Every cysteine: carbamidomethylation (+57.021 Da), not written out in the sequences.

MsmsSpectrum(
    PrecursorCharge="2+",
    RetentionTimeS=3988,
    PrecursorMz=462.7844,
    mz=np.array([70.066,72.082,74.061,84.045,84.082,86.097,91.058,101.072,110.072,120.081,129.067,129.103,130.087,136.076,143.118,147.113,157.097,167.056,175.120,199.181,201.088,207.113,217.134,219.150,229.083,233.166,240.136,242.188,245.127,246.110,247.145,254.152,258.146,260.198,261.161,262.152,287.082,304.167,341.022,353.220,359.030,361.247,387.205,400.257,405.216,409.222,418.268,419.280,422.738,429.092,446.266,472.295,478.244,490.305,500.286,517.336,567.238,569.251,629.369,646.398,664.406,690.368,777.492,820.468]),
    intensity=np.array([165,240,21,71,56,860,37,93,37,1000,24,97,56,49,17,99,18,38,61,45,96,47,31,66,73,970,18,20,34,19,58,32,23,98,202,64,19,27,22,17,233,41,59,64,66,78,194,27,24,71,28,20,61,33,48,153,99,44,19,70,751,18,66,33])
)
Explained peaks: {"y(1) +K": 147.113, "y(2) +L": 260.198, "y(3) +T": 361.247, "y(4) +G": 418.268, "y(5) +V": 517.336, "y(6) +F": 664.406, "y(7) +I": 777.492, "b(2) +FI": 261.161, "y(1)-H2O": 129.103, "y(1)-NH3": 130.087, "y(2)-H2O": 242.188, "y(4)-H2O": 400.257, "y(6)-H2O": 646.398, "a(2)": 233.166, "internal VG": 157.097, "internal FV-CO": 219.150, "internal VGT-H2O": 240.136, "internal FV": 247.145, "internal VGT": 258.146, "internal FVG": 304.167, "internal FVGT": 405.216, "imm. V": 72.082, "imm. T": 74.061, "imm. K-NH3": 84.082, "imm. L/I": 86.097, "imm. F": 120.081}
Rank 1: FIFVGTLK
Conf.: 99%
Molecular formula: C47H73N9O10; Calculated monoisotopic mass: 923.5480 Da; Precursor error: +6.7 ppm; Bonds covered: 7 of 7; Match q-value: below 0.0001; Source protein: OTU domain-containing protein 7B (OTUD7B, Q6GQQ9); Position in protein: 609-616; Neutral mass: 923.554 Da; Order taken from the database: none

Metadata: Source organism: Homo sapiens. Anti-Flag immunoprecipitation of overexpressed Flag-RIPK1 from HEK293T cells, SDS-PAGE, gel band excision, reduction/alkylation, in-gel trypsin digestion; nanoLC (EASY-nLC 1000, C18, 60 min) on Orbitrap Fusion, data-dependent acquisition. Sample conditions: strain: HEK293T; material: cells; genotype: overexpression of Flag-tagged human RIPK1; treatment: anti-Flag pull-down of Flag-RIPK1; extract: anti-Flag immunoprecipitate, in-gel tryptic digest. The peptides come from proteins digested with trypsin. Fragmentation was carried out by HCD, with Orbitrap Fusion as the instrument.